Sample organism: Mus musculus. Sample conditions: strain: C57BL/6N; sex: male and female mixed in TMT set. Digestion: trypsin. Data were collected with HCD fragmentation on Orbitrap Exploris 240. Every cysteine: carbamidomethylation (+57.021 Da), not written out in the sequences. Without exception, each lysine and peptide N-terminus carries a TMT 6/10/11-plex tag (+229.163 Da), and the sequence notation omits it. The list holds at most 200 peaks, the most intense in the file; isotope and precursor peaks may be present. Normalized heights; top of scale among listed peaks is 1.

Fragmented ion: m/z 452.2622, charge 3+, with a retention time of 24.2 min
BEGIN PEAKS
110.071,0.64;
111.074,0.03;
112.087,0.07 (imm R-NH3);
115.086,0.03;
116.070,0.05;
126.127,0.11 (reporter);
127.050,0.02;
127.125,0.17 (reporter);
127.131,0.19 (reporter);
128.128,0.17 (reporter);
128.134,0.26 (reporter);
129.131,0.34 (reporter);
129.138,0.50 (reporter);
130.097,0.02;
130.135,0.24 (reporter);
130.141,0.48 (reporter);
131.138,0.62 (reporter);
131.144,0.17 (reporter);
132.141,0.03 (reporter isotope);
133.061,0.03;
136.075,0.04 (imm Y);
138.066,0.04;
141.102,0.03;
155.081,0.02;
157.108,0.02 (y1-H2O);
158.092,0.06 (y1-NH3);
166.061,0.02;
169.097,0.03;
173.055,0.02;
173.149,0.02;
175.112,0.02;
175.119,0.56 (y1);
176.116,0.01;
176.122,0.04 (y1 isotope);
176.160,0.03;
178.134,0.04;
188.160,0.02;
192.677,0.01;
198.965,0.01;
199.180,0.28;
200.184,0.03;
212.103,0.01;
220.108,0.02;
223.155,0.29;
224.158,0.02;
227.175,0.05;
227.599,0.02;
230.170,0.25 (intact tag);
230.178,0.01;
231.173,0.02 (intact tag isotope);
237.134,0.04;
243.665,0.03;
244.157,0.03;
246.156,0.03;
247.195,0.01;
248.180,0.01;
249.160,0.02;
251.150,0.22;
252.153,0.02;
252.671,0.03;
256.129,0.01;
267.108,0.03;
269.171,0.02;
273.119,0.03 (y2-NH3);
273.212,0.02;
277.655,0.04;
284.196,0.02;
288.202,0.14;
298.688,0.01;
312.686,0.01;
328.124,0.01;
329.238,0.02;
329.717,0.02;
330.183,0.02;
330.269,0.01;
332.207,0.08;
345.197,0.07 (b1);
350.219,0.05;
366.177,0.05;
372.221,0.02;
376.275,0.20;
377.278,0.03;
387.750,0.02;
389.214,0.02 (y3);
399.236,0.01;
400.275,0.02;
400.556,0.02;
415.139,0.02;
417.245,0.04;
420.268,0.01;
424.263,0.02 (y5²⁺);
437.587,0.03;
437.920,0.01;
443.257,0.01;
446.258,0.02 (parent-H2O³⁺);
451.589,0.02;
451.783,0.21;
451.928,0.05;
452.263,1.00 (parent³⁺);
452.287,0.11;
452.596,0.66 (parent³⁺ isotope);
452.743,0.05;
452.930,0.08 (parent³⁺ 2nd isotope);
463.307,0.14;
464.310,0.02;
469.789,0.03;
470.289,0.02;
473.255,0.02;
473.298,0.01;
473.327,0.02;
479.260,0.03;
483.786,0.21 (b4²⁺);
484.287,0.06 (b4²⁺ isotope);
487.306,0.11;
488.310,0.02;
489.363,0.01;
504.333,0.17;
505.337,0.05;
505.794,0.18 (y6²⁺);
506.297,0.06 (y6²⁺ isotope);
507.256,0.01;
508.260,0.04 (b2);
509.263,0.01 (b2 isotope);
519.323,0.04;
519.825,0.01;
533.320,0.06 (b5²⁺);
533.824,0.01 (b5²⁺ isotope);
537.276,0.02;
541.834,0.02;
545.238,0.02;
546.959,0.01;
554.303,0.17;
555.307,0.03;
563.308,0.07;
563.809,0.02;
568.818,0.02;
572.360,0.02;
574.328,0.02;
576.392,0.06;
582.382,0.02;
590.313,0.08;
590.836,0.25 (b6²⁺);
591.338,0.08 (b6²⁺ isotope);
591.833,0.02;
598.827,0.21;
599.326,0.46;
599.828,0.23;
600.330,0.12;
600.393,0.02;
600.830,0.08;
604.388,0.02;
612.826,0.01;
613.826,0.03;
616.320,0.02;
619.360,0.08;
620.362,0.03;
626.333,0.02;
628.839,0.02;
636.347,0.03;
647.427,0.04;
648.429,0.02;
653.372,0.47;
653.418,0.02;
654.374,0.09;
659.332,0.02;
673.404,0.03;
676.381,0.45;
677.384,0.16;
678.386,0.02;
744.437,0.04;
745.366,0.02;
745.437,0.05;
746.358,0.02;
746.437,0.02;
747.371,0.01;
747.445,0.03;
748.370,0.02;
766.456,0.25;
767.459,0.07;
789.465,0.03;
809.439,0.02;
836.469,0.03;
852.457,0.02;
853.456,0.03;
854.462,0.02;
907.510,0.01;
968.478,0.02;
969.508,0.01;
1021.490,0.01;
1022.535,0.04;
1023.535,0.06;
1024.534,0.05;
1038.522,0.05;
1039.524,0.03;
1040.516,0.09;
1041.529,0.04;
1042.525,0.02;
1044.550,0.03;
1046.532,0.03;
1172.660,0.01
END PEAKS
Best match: DYTKVDR (90%)
Modified residues: only the fixed ones | Chemical formula: C54[13C]8H101N13[15N]2O18 | Mass error: -0.8 ppm | Precursor neutral mass: 1353.765 Da | Order taken from the database: T3-K4